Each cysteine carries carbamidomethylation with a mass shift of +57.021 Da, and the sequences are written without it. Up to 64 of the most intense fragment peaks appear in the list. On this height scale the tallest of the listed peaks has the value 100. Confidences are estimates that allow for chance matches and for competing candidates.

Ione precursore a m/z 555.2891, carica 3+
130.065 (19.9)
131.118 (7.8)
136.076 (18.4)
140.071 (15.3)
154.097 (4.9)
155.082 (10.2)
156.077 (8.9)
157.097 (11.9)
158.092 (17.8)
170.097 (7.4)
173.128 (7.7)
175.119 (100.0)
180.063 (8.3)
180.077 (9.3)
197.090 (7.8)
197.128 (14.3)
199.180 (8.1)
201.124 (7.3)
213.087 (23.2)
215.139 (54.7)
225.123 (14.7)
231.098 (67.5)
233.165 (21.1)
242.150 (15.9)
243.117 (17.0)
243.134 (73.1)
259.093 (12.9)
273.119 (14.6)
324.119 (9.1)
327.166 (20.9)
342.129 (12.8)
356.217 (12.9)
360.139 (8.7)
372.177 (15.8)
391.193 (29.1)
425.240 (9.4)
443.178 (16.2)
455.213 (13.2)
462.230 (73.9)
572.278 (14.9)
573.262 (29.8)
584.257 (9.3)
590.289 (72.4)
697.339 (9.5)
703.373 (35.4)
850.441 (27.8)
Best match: LELEETVFLQATDR
Assignment confidence: 0.99
Modifications: none
Calculated monoisotopic mass: 1662.8465 Da
Precursor mass error: -0.6 ppm
Bonds covered: 8 of 13
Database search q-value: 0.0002
Source protein: Adiponectin A (C1QB, F7BUV8)
Taxon: Equus caballus
Measured neutral mass: 1662.845 Da
Stretches of unproven order: L1-E2, E4-V7, T12-D13
Fragment annotation: y1-NH3 at 158.09; TV-CO internal at 173.13; y1 at 175.12; TV internal at 201.12; ET-H2O internal at 213.09; a2 at 215.14; b2-H2O at 225.12; ET internal at 231.10; LQ internal at 242.15; b2 at 243.13; EE internal at 259.09; y2-NH3 at 273.12; EET-H2O internal at 342.13; b3 at 356.22; EET internal at 360.14; ELE internal at 372.18; y3 at 391.19; y4 at 462.23; y5-H2O at 572.28; y5-NH3 at 573.26; y5 at 590.29; b6-H2O at 697.34; y6 at 703.37; y7 at 850.44

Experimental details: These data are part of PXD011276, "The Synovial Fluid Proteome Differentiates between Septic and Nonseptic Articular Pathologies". This one is from Equus caballus. Sample conditions: material: synovial fluid; health: osteochondrosis; extract: ProteoMiner low-abundance protein enrichment, on-bead tryptic digest. enzyme=trypsin. Mass spectrometer: Q Exactive.